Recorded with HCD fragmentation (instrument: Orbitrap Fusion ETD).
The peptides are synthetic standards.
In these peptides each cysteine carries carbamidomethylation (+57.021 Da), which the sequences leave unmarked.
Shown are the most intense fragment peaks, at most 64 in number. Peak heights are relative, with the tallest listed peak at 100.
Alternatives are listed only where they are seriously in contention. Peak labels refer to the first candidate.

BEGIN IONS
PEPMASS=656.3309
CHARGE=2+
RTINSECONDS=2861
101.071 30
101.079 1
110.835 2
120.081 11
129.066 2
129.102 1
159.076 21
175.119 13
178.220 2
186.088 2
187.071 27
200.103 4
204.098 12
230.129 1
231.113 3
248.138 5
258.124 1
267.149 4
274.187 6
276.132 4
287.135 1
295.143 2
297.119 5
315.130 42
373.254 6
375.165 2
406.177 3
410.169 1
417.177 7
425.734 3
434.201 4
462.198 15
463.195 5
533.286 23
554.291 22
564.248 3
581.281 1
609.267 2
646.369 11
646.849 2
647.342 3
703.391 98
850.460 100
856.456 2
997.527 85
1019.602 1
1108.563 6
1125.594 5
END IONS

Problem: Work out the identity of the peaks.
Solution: imm(Q) (101.071), imm(F) (120.081), a2 (159.076), y1 (175.119), b2 (187.071), int. AQ (200.103), int. QF-CO (248.138), int. FF-CO (267.149), y2 (274.187), int. QF (276.132), a3 (287.135), int. FF (295.143), b3-H2O (297.119), b3 (315.130), y3 (373.254), y7^2 (425.734), a4 (434.201), b4 (462.198), b4 M+1 (463.195), y4 (533.286), b5 (609.267), y5 (646.369), y6 (703.391), y7 (850.460), y8 (997.527), y9-NH3 (1108.563), y9 (1125.594)

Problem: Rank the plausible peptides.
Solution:
1. DAQFFGLCVVR | 99%

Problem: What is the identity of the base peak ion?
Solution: m/z 850.460 is assigned as y7, that is, the last 7 residues (FGLCVVR), charge 1+.

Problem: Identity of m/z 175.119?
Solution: The ion y1 gives the peak at m/z 175.119; it corresponds to the last residue (R), charge 1+.